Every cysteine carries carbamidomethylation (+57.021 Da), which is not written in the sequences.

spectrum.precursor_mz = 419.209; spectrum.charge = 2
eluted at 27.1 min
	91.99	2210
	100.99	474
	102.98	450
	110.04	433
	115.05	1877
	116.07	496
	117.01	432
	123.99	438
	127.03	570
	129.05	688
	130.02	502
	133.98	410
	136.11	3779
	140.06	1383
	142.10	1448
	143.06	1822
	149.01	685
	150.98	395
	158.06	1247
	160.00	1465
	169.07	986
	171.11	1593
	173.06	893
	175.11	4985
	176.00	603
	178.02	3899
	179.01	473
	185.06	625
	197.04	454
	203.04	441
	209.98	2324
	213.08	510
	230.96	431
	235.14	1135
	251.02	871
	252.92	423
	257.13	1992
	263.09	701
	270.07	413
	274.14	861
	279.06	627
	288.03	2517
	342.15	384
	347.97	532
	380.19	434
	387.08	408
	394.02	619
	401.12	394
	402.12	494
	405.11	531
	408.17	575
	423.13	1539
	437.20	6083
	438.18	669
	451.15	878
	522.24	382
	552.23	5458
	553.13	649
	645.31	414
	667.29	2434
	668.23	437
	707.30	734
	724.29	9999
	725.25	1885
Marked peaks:
136.11 → imm. Y
143.06 → a(2)
158.06 → y(1)-NH3
171.11 → b(2)
175.11 → y(1)
257.13 → y(2)-NH3
274.14 → y(2)
401.12 → b(4)
437.20 → y(3)
438.18 → y(3) 13C
552.23 → y(4)
553.13 → y(4) 13C
645.31 → b(6)-H2O
667.29 → y(5)
668.23 → y(5) 13C
707.30 → y(6)-NH3
724.29 → y(6)
725.25 → y(6) 13C
Call: LGDDYVR - high, 99%
PTMs: none | Chemical formula: C36H56N10O13 | Calculated monoisotopic mass: 836.4028 Da | Intensity explained: 54% | Measured neutral mass: 836.403 Da

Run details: Digestion protease: trypsin. How were the ions fragmented? By HCD. Expect fragment mass errors of up to 0.5 m/z.